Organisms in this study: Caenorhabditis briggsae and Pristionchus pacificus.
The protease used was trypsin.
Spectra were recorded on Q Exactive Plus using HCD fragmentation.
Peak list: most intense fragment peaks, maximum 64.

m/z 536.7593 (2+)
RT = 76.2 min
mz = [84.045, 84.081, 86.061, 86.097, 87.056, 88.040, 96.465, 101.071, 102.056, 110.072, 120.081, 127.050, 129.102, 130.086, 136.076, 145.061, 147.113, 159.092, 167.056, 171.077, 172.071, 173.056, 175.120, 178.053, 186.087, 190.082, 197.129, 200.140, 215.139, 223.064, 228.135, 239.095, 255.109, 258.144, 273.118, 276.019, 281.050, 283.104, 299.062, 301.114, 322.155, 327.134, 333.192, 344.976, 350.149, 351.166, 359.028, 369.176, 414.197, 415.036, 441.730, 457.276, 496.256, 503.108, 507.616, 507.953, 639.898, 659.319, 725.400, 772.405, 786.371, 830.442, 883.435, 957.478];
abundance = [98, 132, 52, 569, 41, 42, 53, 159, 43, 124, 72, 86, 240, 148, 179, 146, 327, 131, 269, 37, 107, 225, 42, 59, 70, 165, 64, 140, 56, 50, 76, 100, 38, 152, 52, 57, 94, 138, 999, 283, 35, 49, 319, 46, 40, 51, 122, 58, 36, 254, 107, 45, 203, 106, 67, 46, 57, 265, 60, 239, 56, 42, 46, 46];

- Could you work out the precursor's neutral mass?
  1071.504 Da, from (m/z − 1.00728) × 2.

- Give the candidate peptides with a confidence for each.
  N(+0.98)GQLYYWK
Chance of being right: 99%
Runners-up: none

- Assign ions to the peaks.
  84.05 = immonium Q-NH3; 84.08 = immonium K-NH3; 86.10 = immonium L/I; 88.04 = a1; 101.07 = immonium Q; 129.10 = y1-H2O; 130.09 = y1-NH3; 136.08 = immonium Y; 145.06 = a2; 147.11 = y1; 159.09 = immonium W; 173.06 = b2; 186.09 = internal GQ; 273.12 = a3; 283.10 = b3-H2O; 301.11 = b3; 322.16 = internal YW-CO; 327.13 = internal YY; 333.19 = y2; 350.15 = internal YW; 414.20 = b4; 496.26 = y3; 659.32 = y4; 772.41 = y5; 883.44 = y6-NH3; 957.48 = y7

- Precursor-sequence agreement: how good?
  m/z calculated: 536.7585. Resulting error: +1.4 ppm.